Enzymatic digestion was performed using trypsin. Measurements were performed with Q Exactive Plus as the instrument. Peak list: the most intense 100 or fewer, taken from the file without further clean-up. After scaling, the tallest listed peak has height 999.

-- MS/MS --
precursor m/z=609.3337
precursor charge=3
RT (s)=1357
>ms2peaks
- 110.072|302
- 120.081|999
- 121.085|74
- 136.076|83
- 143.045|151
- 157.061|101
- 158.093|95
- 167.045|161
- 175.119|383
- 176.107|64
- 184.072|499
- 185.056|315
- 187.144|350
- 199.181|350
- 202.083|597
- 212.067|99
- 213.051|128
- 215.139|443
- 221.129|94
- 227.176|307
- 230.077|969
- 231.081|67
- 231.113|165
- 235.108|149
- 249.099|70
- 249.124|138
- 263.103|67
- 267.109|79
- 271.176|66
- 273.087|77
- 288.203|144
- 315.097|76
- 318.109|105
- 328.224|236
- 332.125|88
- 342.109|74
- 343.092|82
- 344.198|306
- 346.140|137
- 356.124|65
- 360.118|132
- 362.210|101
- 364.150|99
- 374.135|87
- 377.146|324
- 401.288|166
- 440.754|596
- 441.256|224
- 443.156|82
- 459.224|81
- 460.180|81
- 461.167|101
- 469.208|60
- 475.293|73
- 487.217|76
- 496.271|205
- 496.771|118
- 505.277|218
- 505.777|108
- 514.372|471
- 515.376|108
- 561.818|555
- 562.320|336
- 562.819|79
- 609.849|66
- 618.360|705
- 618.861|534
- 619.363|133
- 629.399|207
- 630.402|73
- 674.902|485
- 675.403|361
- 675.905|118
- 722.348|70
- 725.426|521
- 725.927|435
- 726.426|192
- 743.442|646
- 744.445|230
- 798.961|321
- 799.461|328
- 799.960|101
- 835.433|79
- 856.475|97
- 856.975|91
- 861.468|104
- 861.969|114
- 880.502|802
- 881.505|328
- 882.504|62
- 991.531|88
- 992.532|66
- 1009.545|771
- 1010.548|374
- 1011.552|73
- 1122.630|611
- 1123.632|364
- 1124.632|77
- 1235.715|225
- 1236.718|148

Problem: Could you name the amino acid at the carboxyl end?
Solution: Arginine (R).

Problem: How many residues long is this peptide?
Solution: Length: 15 residues.

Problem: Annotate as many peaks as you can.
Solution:
120.08 imm F
230.08 b2
880.50 y7
1009.55 y8
618.36 y10++
743.44 y6
1122.63 y9
202.08 a2
440.75 y7++
561.82 y9++
618.86 y10++ isotope
725.43 y12++
674.90 y11++
514.37 y4
215.14 int(TL)
725.93 y12++ isotope
175.12 y1
1010.55 y8 isotope
1123.63 y9 isotope
675.40 y11++ isotope
187.14 int(TL-CO)
199.18 int(LL-CO)
562.32 y9++ isotope
799.46 y13++ isotope
881.51 y7 isotope
377.15 b3
798.96 y13++
227.18 int(LL)
344.20 int(FTL-H2O)
110.07 imm H
328.22 int(TLL)
744.45 y6 isotope
1235.72 y10
441.26 y7++ isotope
505.28 y8++
629.40 y5
496.27 y8-H2O++
726.43 y12++ 2nd isotope
401.29 y3
231.11 int(FT-H2O)
235.11 int(DF-CO)
1236.72 y10 isotope
288.20 y2
249.12 int(FT)
346.14 int(DFT-H2O)
619.36 y10++ 2nd isotope
360.12 b3-NH3
213.05 b2-NH3
496.77 y8-H2O++ isotope
675.91 y11++ 2nd isotope
505.78 y8++ isotope
515.38 y4 isotope
461.17 b4-NH3
362.21 int(FTL)
799.96 y13++ 2nd isotope
212.07 b2-H2O
364.15 int(DFT)
856.48 y14++
158.09 y1-NH3
221.13 int(FT-CO)
856.98 y14++ isotope
991.53 y8-H2O
460.18 b4-H2O
562.82 y9++ 2nd isotope
267.11 int(EH)
1124.63 y9 2nd isotope
121.09 imm F isotope
630.40 y5 isotope
475.29 int(FTLL)
1011.55 y8 2nd isotope
249.10 int(EH-H2O)
263.10 int(DF)
231.08 b2 isotope
271.18 y2-NH3
992.53 y8-H2O isotope
882.50 y7 2nd isotope

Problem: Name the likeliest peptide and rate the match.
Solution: NDFTLLLEHNDLLLR (firm)

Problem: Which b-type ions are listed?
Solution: b2 and b3.